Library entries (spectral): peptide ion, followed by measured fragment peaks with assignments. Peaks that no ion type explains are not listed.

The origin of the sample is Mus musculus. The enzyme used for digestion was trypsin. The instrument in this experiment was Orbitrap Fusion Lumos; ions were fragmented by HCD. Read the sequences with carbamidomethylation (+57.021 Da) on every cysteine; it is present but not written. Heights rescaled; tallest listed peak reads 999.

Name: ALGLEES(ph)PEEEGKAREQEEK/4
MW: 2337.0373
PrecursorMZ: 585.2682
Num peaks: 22
157.1333 999 a(2)
171.1124 273 internal-LG
185.1282 354 b(2)
242.1498 203 b(3)
258.1457 135 y(2)-H2O
276.1559 141 y(2)
520.2473 136 y(13)+++
537.7814 142 y(9)++
602.3018 157 y(10)++
666.8232 253 y(11)++
718.6474 92 y(18)+++
722.3383 94 y(12)-H2O++
731.3431 136 y(12)++
770.8662 103 y(13)-H2O++
779.8716 795 y(13)++
814.3818 300 y(14)-H3PO4++
863.3759 97 y(14)++
878.9023 522 y(15)-H3PO4++
918.8825 104 y(15)-H2O++
943.4248 491 y(16)-H3PO4++
983.4089 128 y(16)-H2O++
1074.5447 87 y(9)
Probability: 0.99

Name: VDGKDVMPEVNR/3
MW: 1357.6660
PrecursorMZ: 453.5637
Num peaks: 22
175.1185 164 y(1)
186.1231 57 internal-GK
187.1072 64 a(2)
199.1074 65 internal-PE-CO
215.1020 62 b(2)
227.1020 93 internal-PE
272.1347 48 y(2)-NH3
289.1624 60 y(2)
301.1503 47 internal-DGK
307.6663 199 b(6)++
388.2307 208 y(3)
400.2203 45 b(4)
416.1779 63 internal-DGKD
497.2360 49 b(5)-H2O
515.2474 118 b(5)
517.2734 238 y(4)
586.3228 51 a(6)
597.3001 70 y(5)-NH3
614.3245 999 b(6)
745.3624 120 b(7)
844.4395 45 y(7)
959.4613 84 y(8)
Probability: 0.99

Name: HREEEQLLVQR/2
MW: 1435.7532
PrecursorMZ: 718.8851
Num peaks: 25
175.1184 853 y(1)
277.1405 378 b(2)-NH3
286.1507 252 y(2)-NH3
294.1684 187 b(2)
303.1771 165 y(2)
385.2209 129 y(3)-NH3
405.1811 346 b(6)++
461.7229 421 b(7)++
515.3331 129 y(4)
518.2645 192 b(8)++
650.3542 180 y(10)++
681.2985 120 b(5)
710.3705 999 parent-NH3++
756.4772 193 y(6)
809.3498 165 b(6)
885.5131 278 y(7)
922.4338 220 b(7)
1014.5458 187 y(8)
1035.5186 297 b(8)
1106.5946 176 a(9)
1125.5867 176 y(9)-H2O
1134.5885 288 b(9)
1143.5984 693 y(9)
1262.6469 336 b(10)
1282.6736 149 y(10)-NH3
Probability: 0.99

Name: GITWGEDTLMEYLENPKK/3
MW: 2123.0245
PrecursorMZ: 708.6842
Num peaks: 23
159.0912 580 imm W
171.1124 399 b(2)
226.1543 377 internal-PK
254.1491 173 b(3)-H2O
260.1389 629 internal-TW-CO
272.1603 266 b(3)
288.1334 310 internal-TW
372.2607 546 y(3)
403.1460 139 internal-GEDT
486.3021 325 y(4)
615.3465 239 y(5)
728.4277 337 y(6)
833.8986 321 y(14)++
834.4022 443 y(14)++ isotope
891.4930 545 y(7)
926.9464 211 y(15)++
1002.5161 140 y(8)-H2O
1020.5347 755 y(8)
1151.5741 999 y(9)
1264.6545 246 y(10)
1365.6907 148 y(11)
1480.7308 150 y(12)
1666.7999 273 y(14)
Probability: 0.99

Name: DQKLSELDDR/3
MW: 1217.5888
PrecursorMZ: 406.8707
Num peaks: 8
158.0924 159 y(1)-NH3
175.1186 999 y(1)
290.1461 953 y(2)
405.1734 720 y(3)
518.2579 450 y(4)
629.2888 191 y(5)-H2O
734.3287 210 y(6)
847.4133 170 y(7)
Probability: 0.99